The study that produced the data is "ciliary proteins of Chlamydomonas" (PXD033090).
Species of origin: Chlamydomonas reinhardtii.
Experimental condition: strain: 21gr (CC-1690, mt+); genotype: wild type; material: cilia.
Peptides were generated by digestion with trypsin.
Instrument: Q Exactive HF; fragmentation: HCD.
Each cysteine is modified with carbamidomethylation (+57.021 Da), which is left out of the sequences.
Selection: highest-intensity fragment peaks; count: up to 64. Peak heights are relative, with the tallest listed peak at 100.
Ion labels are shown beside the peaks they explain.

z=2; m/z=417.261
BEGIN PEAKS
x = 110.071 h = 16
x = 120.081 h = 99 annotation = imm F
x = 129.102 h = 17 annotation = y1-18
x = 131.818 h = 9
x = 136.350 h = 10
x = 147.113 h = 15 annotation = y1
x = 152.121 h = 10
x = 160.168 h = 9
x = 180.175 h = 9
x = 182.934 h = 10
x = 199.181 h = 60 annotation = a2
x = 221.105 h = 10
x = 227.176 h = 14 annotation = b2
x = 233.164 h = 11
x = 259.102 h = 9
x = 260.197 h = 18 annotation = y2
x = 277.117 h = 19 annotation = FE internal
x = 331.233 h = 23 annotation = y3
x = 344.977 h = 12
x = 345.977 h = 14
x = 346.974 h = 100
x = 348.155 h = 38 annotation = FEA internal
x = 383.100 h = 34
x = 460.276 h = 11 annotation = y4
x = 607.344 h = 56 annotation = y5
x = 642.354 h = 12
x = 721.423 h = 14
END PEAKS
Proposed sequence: LLFEALK
Certainty: secure
Runners-up: none
Molecular formula: C41H68N8O10
Theoretical neutral mass: 832.5058 Da
Intensity explained: 56%
Bond coverage: 5 of 6
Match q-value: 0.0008
Neutral mass: 832.507 Da
Residues whose order the peaks leave open: none